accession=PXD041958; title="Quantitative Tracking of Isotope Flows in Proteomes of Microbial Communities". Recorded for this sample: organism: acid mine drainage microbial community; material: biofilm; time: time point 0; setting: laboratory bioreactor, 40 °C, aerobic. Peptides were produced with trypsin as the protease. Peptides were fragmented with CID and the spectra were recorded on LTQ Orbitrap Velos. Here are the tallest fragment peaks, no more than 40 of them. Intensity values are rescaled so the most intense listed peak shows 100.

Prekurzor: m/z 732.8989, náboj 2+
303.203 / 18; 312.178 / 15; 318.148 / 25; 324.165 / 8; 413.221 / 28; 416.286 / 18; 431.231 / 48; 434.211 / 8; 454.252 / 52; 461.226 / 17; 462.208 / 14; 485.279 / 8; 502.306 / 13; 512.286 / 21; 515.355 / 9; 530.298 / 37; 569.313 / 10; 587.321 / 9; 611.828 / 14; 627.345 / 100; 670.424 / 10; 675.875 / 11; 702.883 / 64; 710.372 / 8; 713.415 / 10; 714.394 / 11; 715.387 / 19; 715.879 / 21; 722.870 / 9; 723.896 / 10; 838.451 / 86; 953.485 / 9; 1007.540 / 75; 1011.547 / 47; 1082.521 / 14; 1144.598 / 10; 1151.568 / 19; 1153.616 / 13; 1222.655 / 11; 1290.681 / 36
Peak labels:
ion	m/z
y2	312.178
y4	454.252
y8	838.451
y9	953.485
y10	1082.521
b5	627.345
b9	1011.547
b11	1153.616
b12	1290.681
precursor-H2O(2+)	723.896
ID: IIREN[Deamidated]LAAEAAHR
Posterior probability: 99%
Error: -0.8 ppm
Explained intensity: 40%
Backbone bonds with an ion: 6 of 12
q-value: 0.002
Observed mass: 1463.783 Da